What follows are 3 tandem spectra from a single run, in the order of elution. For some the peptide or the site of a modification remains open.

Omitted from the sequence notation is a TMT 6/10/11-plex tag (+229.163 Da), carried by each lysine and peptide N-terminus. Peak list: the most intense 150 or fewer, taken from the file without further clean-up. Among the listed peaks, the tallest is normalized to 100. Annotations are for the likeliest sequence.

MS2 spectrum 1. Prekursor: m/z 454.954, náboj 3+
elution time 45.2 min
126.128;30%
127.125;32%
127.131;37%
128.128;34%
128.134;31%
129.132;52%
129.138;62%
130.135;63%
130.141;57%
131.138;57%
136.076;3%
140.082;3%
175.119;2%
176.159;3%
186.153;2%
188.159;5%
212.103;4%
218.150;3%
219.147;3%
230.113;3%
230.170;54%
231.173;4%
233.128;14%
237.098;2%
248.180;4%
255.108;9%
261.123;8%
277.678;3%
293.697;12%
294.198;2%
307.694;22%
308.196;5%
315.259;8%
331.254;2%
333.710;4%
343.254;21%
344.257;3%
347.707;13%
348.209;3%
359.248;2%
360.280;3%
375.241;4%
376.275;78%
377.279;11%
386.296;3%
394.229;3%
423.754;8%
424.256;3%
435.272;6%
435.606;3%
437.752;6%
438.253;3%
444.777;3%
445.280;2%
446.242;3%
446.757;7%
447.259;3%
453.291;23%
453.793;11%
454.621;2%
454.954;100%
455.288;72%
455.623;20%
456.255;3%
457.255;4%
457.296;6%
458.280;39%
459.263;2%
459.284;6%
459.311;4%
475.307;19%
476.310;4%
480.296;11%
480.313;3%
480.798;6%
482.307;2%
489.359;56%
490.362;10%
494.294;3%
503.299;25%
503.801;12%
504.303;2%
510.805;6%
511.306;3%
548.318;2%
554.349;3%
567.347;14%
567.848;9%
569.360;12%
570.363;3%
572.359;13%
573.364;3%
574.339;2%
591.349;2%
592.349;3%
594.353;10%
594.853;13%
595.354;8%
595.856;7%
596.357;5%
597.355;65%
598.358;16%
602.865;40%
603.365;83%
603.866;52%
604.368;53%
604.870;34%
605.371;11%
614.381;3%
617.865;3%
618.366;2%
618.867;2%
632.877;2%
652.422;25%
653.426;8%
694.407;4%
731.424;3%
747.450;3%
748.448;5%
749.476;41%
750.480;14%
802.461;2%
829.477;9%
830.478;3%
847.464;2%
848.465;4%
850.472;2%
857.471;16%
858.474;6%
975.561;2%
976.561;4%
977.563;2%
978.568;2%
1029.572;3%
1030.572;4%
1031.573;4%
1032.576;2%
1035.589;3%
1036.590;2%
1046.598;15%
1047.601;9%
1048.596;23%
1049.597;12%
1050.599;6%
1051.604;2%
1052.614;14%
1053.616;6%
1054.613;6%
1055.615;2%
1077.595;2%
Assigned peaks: none
Sequences that fit: none found
Measured neutral mass: 1361.840 Da

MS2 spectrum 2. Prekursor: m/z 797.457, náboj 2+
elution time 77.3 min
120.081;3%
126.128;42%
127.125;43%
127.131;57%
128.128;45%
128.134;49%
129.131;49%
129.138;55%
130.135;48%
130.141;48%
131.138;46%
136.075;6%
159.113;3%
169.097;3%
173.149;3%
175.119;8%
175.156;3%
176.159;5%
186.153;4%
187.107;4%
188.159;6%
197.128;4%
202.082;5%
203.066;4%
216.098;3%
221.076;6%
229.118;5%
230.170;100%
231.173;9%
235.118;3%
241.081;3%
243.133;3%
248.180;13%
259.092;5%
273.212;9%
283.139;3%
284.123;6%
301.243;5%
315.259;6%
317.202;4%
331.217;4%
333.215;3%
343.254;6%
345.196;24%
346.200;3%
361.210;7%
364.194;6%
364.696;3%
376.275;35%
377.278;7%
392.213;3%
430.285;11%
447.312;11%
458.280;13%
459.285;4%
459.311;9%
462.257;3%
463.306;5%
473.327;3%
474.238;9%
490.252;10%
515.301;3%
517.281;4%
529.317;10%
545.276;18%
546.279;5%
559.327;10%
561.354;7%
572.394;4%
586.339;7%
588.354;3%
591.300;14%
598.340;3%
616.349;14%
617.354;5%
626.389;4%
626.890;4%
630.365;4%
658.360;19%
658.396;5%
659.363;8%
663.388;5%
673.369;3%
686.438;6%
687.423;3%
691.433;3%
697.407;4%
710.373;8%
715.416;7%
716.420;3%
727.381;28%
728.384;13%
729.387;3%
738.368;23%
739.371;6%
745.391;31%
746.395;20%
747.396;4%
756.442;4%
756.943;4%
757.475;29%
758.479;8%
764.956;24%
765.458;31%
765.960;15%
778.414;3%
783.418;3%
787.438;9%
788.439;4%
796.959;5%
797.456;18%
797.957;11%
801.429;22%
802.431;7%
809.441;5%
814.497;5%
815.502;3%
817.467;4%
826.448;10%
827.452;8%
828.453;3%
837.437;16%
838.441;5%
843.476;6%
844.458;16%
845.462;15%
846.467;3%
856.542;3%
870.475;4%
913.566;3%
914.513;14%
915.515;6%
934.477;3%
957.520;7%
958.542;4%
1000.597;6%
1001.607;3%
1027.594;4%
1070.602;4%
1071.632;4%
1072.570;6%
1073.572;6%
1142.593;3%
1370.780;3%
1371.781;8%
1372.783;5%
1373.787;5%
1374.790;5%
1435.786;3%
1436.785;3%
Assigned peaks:
ion	m/z
y1	376.275
y2	447.312
y3	561.354
y5	757.475
y6	856.542
b1	361.210
b2	490.252
b3	591.300
b4	738.368
b5	837.437
y2-NH3	430.285
a1	333.215
a2	462.257
a4	710.373
a5	809.441
precursor^2+	797.456
Imm-F	120.081
whole tag	230.170
tag reporter	126.128
tag reporter	127.125
tag reporter	127.131
tag reporter	128.128
tag reporter	128.134
tag reporter	129.131
tag reporter	129.138
tag reporter	130.135
tag reporter	130.141
tag reporter	131.138
whole tag isotope	231.173
y1 isotope	377.278
b4 isotope	739.371
y5 isotope	758.479
precursor^2+ isotope	797.957
b5 isotope	838.441
Sequences that fit: {"METFVPVNAK": "99%"}
Modifications: only the fixed ones
Calculated monoisotopic mass: 1592.9002 Da
Bonds covered: 8 of 9
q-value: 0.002
Measured neutral mass: 1592.899 Da
Order not shown by the fragments: P6-V7

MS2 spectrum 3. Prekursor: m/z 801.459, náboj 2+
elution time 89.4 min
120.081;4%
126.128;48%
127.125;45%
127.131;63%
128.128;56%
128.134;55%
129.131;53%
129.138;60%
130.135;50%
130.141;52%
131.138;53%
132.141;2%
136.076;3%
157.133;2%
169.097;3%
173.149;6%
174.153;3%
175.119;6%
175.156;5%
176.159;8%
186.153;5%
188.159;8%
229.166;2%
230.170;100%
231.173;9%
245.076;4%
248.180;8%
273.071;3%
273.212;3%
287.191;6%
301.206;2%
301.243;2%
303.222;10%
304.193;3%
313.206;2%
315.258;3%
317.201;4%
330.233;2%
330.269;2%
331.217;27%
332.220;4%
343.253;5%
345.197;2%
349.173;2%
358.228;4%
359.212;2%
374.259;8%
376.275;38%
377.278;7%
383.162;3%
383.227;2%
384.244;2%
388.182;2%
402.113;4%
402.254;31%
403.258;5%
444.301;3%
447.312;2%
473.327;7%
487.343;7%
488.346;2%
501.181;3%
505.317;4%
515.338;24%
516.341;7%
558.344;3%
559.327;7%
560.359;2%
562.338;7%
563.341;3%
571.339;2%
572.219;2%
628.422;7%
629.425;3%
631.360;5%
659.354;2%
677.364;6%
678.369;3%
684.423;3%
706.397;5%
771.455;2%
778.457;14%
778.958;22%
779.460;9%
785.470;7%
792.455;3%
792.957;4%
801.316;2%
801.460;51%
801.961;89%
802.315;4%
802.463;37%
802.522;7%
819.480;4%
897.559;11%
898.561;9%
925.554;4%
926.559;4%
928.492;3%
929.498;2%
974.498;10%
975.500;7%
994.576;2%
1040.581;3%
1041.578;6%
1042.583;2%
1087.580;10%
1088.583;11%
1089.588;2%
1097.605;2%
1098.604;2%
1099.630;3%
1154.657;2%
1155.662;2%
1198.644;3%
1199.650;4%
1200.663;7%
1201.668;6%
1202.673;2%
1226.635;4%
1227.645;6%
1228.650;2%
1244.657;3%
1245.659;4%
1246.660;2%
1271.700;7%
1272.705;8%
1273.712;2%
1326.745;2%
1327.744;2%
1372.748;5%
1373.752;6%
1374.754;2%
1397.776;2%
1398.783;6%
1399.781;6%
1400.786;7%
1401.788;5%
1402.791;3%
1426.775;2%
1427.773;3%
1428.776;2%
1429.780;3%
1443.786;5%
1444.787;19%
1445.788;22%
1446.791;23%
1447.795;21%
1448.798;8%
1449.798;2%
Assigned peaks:
ion	m/z
y1	175.119
y2	331.217
y5	659.354
y8	974.498
y9	1087.580
b1	301.206
b2	402.254
b3	515.338
b4	628.422
b9	1200.663
b10	1271.700
y2-H2O	313.206
b2-H2O	384.244
b7-H2O	925.554
a1	273.212
a2	374.259
a3	487.343
precursor-H2O^2+	792.455
precursor^2+	801.460
whole tag	230.170
tag reporter	126.128
tag reporter	127.125
tag reporter	127.131
tag reporter	128.128
tag reporter	128.134
tag reporter	129.131
tag reporter	129.138
tag reporter	130.135
tag reporter	130.141
tag reporter	131.138
tag reporter isotope	132.141
whole tag isotope	231.173
y2 isotope	332.220
b2 isotope	403.258
a3 isotope	488.346
b3 isotope	516.341
b4 isotope	629.425
precursor-H2O^2+ isotope	792.957
precursor^2+ isotope	801.961
precursor^2+ 2nd isotope	802.463
b7-H2O isotope	926.559
y8 isotope	975.500
y9 isotope	1088.583
y9 2nd isotope	1089.588
b9 isotope	1201.668
b9 2nd isotope	1202.673
b10 isotope	1272.705
b10 2nd isotope	1273.712
Sequences that fit: {"ATLLDVTQEARR": "50%"}
Measured neutral mass: 1600.903 Da

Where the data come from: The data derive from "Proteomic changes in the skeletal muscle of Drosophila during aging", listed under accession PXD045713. The sample was obtained from Drosophila melanogaster. Experimental condition: run type: fraction series; strain: w1118; material: thorax (skeletal muscle), male; mixed conditions: age 1 week and 8 weeks; fraction: 1. Protease for the digest: trypsin. Setup: Orbitrap Fusion, HCD.